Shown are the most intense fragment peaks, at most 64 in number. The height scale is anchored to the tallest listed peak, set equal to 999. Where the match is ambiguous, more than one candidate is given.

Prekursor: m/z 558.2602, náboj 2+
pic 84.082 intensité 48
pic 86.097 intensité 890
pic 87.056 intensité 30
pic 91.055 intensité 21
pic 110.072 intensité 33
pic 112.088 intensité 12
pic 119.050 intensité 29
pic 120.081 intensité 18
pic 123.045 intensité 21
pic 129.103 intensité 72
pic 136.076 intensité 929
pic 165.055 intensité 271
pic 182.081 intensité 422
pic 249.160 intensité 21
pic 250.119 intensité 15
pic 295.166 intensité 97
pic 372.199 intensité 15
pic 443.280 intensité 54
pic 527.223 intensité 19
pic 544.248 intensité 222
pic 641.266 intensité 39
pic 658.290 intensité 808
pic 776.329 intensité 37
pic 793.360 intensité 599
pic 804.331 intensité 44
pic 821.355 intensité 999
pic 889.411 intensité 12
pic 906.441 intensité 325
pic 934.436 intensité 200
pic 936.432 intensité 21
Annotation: 182.081 y1 +Y, 295.166 y2 +L, 372.199 b3 +RTN, 544.248 b5 +GD, 658.290 b6 +N, 821.355 b7 +Y, 934.436 b8 +L, 527.223 b5-NH3, 641.266 b6-NH3, 804.331 b7-NH3, 793.360 a7, 906.441 a8, 86.097 immonium L/I, 87.056 immonium N, 112.088 immonium R-NH3, 136.076 immonium Y
Rank 1: RTNGDNYLY (confident, 99%)
PTMs: none
Monoisotopic mass: 1114.5043 Da
Precursor error: +1.4 ppm
Explained intensity: 89%
Cleavages seen: 5 of 8
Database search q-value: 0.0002
Protein's organism: Homo sapiens
Measured neutral mass: 1114.506 Da
Order taken from the database: R1-N3, G4-D5

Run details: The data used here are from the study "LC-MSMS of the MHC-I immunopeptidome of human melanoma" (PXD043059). The sample was obtained from Homo sapiens. Protease: none. Instrument | orbitrap.